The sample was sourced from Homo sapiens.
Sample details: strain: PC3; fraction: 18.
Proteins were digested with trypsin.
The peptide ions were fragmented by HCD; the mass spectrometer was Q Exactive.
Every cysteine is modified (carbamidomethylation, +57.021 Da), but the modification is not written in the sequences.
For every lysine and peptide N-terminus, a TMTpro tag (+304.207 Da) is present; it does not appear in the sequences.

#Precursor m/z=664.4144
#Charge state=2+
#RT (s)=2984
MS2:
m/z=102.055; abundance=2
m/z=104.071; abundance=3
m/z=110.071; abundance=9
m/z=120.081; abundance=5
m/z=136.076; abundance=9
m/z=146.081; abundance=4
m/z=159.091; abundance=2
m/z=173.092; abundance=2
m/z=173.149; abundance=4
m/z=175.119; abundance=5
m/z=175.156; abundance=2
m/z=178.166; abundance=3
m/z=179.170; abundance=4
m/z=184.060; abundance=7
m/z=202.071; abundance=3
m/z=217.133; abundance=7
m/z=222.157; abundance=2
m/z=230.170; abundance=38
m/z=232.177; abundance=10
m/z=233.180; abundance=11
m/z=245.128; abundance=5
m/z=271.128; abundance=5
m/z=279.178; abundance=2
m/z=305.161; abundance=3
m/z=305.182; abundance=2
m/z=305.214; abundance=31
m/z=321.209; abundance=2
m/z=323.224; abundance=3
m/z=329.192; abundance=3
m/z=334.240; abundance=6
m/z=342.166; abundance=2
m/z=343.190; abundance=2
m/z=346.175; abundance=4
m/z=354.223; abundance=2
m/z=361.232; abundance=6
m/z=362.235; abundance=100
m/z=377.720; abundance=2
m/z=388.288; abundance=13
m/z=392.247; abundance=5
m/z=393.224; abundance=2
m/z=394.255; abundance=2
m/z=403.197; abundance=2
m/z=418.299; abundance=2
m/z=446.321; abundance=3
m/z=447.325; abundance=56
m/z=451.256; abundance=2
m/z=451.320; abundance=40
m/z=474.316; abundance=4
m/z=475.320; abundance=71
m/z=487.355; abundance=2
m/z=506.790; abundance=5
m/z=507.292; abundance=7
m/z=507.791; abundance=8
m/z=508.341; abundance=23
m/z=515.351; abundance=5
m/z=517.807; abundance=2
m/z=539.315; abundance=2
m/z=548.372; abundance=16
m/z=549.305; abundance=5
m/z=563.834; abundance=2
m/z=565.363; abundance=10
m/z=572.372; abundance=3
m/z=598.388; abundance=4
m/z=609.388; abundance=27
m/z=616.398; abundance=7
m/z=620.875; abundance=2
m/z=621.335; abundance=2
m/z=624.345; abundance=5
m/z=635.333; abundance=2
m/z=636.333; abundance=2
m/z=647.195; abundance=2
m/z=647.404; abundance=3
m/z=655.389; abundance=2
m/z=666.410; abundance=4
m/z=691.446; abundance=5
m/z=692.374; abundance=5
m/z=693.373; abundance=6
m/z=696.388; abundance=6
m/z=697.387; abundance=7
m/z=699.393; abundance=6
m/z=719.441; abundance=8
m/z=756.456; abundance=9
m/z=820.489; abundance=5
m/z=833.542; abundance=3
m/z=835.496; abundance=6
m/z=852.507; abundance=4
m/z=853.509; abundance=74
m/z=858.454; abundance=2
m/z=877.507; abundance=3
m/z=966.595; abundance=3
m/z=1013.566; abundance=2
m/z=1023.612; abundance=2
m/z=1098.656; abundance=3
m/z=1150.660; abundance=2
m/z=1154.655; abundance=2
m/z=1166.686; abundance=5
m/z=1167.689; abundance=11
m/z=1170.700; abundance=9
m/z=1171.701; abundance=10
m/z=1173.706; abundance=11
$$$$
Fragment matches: b(1) at 362.235, y(5) at 853.509, b(2) at 475.320, a(2) at 447.325, y(1) at 451.320, intact tag at 305.214, y(3) at 609.388, y(2) at 508.341, y(4) at 756.456, b(4) at 719.441, internal-PF-CO at 217.133, a(1) at 334.240, y(5)-H2O at 835.496, internal-PF at 245.128, imm(F) at 120.081, b(5) at 820.489, a(4) at 691.446, internal-PFT at 346.175, y(6) at 966.595, b(6) at 877.507, b(3) at 572.372, internal-PFTG at 403.197
Top hit: GIPFTGK
Posterior probability: 99%
Modifications: only the fixed ones | Mass error: -1.1 ppm | Share of listed intensity explained: 56% | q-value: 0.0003 | From protein: Alpha-2-macroglobulin (A2M, Q7SIH1) | Position in protein: 362-368 | Observed mass: 1326.814 Da